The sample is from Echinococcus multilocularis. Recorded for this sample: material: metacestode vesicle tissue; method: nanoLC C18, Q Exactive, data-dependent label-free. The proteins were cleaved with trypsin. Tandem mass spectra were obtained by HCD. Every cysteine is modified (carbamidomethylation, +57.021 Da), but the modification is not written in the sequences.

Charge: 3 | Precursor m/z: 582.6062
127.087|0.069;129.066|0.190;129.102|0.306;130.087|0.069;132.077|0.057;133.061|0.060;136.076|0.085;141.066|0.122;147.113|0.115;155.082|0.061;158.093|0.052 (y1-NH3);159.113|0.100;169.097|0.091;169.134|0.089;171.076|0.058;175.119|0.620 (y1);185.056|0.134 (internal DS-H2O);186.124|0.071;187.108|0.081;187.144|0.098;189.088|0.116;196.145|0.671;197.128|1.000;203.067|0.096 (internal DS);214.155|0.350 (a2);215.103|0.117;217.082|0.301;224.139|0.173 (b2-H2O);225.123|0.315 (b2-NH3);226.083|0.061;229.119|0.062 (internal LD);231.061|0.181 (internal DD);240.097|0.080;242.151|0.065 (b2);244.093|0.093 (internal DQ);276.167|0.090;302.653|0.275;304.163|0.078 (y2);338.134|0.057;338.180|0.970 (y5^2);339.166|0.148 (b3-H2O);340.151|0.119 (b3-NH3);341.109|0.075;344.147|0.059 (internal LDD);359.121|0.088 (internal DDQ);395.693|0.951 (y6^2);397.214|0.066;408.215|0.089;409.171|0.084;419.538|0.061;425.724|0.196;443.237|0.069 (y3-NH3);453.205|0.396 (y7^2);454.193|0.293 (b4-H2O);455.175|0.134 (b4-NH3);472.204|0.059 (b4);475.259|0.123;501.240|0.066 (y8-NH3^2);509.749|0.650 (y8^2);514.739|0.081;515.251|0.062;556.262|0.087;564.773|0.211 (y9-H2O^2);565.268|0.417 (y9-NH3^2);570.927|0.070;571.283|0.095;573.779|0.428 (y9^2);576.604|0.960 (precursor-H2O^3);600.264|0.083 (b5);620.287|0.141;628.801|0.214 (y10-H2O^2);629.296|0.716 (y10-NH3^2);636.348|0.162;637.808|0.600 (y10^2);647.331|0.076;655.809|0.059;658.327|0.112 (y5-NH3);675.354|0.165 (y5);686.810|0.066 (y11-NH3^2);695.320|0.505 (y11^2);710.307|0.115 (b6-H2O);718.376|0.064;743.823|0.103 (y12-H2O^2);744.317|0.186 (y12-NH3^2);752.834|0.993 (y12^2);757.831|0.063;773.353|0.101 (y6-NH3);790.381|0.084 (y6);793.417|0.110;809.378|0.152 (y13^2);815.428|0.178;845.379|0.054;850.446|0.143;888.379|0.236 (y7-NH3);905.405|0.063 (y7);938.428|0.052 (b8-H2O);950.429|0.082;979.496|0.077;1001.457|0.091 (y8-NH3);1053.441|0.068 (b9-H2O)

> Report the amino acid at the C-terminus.
R (arginine).

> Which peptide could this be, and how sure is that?
QLDDQQLDDSQRER (confidence 99%)

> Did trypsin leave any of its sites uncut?
Cleavage was missed after R12, for a total of 1.

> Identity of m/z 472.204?
m/z 472.204 = b4; the first 4 residues (QLDD), charge 1+.

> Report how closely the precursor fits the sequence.
Taking 582.6065 as the calculated m/z, the error equals -0.5 ppm.

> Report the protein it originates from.
mitogen-activated protein kinase kinase (EmuJ_000514400, A0A068Y6N7), residues 133 to 146 (other genes whose proteins hold it: 1).